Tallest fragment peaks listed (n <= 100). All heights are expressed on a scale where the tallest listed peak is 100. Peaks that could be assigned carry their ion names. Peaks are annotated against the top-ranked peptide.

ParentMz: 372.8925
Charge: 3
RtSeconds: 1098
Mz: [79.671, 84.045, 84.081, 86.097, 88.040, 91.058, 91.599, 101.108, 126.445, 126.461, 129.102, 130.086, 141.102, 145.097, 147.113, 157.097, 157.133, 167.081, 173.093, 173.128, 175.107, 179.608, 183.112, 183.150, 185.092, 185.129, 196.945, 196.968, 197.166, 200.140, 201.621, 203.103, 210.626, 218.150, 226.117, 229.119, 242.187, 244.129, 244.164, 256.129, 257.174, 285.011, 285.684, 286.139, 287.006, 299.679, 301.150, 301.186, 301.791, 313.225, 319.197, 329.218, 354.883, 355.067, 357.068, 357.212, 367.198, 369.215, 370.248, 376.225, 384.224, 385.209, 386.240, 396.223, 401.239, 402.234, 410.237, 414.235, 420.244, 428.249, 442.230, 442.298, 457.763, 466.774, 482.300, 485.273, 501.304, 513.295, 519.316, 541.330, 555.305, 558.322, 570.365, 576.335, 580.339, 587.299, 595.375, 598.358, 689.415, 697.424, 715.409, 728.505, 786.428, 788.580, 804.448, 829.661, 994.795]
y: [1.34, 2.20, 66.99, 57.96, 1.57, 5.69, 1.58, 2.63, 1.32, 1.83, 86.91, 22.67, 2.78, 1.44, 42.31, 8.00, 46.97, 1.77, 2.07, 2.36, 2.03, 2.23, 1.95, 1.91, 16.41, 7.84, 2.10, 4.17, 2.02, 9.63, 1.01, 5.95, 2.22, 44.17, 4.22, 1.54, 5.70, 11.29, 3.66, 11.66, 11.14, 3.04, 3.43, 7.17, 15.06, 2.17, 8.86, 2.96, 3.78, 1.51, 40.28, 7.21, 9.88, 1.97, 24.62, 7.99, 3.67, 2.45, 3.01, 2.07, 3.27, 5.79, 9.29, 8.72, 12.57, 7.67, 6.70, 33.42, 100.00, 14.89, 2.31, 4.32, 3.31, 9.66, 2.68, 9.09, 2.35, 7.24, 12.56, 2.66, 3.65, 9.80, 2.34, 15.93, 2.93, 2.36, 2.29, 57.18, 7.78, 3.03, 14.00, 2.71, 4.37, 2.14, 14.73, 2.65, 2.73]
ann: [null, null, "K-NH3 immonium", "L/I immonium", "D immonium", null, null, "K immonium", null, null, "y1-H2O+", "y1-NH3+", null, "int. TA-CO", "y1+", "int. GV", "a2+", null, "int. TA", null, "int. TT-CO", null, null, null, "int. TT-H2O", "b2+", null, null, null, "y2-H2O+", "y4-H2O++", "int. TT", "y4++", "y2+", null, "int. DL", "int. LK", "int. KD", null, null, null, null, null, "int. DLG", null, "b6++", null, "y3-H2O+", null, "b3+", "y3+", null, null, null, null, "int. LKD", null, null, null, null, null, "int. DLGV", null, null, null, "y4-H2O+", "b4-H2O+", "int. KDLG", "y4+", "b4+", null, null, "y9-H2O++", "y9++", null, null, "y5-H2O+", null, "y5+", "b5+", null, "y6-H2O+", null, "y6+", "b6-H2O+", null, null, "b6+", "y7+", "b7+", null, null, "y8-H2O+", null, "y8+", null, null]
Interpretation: ALKDLGVTTAK (confident, 99%)
Chemical formula: C49H89N13O16
Calculated mass: 1115.6550 Da
Mass error: +0.6 ppm
Explained intensity: 77%
Backbone bonds with an ion: 9 of 10
Organism: Sordaria macrospora
Precursor neutral mass: 1115.656 Da

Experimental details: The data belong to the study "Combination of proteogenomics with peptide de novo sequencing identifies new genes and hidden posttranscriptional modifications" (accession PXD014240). Material from Sordaria macrospora was analysed. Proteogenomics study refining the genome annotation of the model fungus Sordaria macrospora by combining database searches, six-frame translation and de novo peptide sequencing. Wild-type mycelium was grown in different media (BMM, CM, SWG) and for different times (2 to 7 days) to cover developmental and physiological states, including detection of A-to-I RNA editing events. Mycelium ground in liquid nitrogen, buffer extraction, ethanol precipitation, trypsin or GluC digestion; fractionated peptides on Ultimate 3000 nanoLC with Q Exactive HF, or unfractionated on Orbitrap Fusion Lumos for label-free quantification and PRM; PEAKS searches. The digest was prepared with trypsin.